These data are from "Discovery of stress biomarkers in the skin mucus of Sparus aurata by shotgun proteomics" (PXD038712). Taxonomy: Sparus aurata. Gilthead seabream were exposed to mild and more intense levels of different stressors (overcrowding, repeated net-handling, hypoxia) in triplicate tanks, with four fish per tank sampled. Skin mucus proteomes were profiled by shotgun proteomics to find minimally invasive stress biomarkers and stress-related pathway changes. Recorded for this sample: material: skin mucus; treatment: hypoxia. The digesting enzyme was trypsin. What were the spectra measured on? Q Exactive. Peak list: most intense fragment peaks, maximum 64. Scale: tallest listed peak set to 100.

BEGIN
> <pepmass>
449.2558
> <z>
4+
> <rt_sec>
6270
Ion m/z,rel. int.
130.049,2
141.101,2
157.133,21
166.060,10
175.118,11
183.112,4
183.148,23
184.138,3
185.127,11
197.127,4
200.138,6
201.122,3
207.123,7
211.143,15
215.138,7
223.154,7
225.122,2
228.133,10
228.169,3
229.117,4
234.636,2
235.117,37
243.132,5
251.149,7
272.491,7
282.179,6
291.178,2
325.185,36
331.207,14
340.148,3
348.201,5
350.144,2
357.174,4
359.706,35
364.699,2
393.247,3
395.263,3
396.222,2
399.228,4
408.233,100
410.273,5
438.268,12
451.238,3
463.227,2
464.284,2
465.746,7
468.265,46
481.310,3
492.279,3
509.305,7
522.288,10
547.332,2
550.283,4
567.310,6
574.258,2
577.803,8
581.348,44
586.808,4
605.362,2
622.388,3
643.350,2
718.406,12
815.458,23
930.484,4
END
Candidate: LAPLNLEIDPHIHGVR [0.99]
Chemical formula: C81H132N24O22
Explained intensity: 91%
Backbone bonds with an ion: 13 of 15
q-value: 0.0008
From protein: Keratin 4 (LOC115583917, A0A671XAX9)
Protein positions: 94-109
Protein's organism: Sparus aurata
Neutral mass: 1792.994 Da
Cleavage: one end was not made by the enzyme
Residues whose order the peaks leave open: L1-A2, G14-V15
Peak annotations: 157.133: a2, 175.118: y1, 183.148: internal PL-CO, 185.127: b2, 200.138: internal LN-CO, 201.122: internal ID-CO, 207.123: internal PH-CO, 211.143: internal PL, 215.138: internal LE-CO, 223.154: internal HI-CO, 225.122: internal LE-H2O, 228.133: internal LN, 229.117: internal ID, 234.636: y4^2, 235.117: internal PH, 243.132: internal LE, 251.149: internal HI, 272.491: y7^3, 282.179: b3, 291.178: y5^2, 325.185: internal PLN, 331.207: y3, 348.201: internal PHI, 350.144: internal DPH, 357.174: internal NLE, 359.706: y6^2, 395.263: b4, 396.222: internal APLN, 408.233: y7^2, 438.268: internal PLNL, 451.238: y4-NH3, 463.227: internal IDPH, 465.746: y8^2, 468.265: y4, 481.310: a5, 492.279: b5-NH3, 509.305: b5, 522.288: y9^2, 567.310: internal PLNLE, 577.803: y10-H2O^2, 581.348: y5, 586.808: y10^2, 605.362: b6-NH3, 622.388: b6, 643.350: y11^2, 718.406: y6, 815.458: y7, 930.484: y8